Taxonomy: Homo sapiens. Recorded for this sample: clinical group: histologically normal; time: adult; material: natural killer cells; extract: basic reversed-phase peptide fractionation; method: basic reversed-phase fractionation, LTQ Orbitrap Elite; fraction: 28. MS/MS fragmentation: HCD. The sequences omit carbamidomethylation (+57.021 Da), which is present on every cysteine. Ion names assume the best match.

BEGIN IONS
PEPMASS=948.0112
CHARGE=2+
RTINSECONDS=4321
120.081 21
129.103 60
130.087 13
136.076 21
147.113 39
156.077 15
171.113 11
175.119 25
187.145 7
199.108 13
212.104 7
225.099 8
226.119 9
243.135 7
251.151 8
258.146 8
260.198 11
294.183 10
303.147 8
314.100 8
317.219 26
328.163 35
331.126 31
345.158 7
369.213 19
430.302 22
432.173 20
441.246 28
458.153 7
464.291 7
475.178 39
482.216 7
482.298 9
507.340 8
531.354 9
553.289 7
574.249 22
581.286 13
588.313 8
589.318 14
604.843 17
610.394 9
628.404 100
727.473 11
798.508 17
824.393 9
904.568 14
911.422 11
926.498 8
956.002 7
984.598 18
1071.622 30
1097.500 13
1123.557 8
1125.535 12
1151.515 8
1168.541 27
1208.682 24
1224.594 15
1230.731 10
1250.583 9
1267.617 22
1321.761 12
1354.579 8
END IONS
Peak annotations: y1 +K (147.113), y2 +L (260.198), y3 +G (317.219), y4 +L (430.302), y5 +T (531.354), y6 +P (628.404), y7 +V (727.473), y8 +A (798.508), y9 +W (984.598), y10 +S (1071.622), y11 +H (1208.682), y11^2+ (604.843), y12 +L (1321.761), b4 (475.178), b5 +V (574.249), b7 +LH (824.393), b8 +S (911.422), b9 +W (1097.500), b10 +A (1168.541), b11 +V (1267.617), y1-18 (129.103), y1-17 (130.087), y6-18 (610.394), b4-17 (458.153), b10-17 (1151.515), b11-17 (1250.583), internal-AV (171.113), internal-PT (199.108), internal-HS (225.099), internal-LH (251.151), internal-SQD (331.126), internal-SWA (345.158), internal-AVPT (369.213), internal-HSWA (482.216), internal-PTLGL (482.298)
Sequences that fit:
#1 [Carbamyl]-TSQDVLHSWAVPTLGLK: near certain, 99%
Calculated monoisotopic mass: 1893.9949 Da
Protein: Cytochrome c oxidase subunit 2 (MT-CO2, P00403)
Taxon: Homo sapiens
Residues whose order the peaks leave open: T1-D4